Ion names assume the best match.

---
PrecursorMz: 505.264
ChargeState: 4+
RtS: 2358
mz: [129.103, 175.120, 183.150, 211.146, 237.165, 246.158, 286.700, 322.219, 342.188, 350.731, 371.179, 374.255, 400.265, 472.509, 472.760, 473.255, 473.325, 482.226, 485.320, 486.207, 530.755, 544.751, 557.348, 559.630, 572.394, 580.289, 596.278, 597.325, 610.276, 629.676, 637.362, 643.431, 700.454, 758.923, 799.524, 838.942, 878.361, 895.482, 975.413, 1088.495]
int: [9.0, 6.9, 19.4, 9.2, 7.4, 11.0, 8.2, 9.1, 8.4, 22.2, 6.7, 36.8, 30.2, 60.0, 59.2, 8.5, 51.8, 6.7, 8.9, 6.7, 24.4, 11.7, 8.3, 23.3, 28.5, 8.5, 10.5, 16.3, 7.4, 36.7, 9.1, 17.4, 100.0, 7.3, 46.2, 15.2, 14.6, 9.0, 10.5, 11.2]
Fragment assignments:
y1 +R 175.12
y2 +A 246.16
y3 +K 374.26
y4 +V 473.33
y4^2 237.17
y5 +V 572.39
y5^2 286.70
y6 +A 643.43
y6^2 322.22
y7 +G 700.45
y7^2 350.73
y8 +V 799.52
y8^2 400.27
y10^2 +GI 485.32
y12^2 +GS 557.35
y13^2 +C[Carbamidomethyl] 637.36
y15^2 +DK 758.92
y16^2 +C[Carbamidomethyl] 838.94
y16^3 559.63
y17^2 +L 895.48
y17^3 597.33
y18^3 +P 629.68
y18^4 472.51
b3 +MPL 342.19
b11^2 610.28
int PL-28 183.15
int PL 211.15
int PLC[Carbamidomethyl] 371.18
int PLC[Carbamidomethyl]D 486.21
y18^4 M+1 472.76
Best hit: MPLC[Carbamidomethyl]DKC[Carbamidomethyl]GSGIVGAVVKAR [99%]
Mods: carbamidomethylation on C4 and carbamidomethylation on C7
Elemental formula: C84H148N26O25S3
Calculated mass: 2017.0271 Da
Share of listed intensity explained: 86%
Source protein: PDZ and LIM domain protein 3 (PDLIM3, Q53GG5)
Location: 291-309
Protein's organism: Homo sapiens
Neutral mass: 2017.027 Da
Stretches of unproven order: D5-K6, G8-S9, G10-I11

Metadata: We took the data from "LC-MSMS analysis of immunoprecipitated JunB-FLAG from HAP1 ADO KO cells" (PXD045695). The sample derives from Homo sapiens. Conditions of this sample: strain: HAP1; material: cells; genotype: ADO knockout, transfected with JUNB-FLAG plasmid; health: chronic myelogenous leukemia derived cell line; treatment: non-targeting control siRNA; dose: 25 nM siRNA; medium: IMDM; extract: JUNB-FLAG immunoprecipitation (Flag-Trap), Arg-C digest. Instrument used: Orbitrap Eclipse. Fragmentation used: HCD.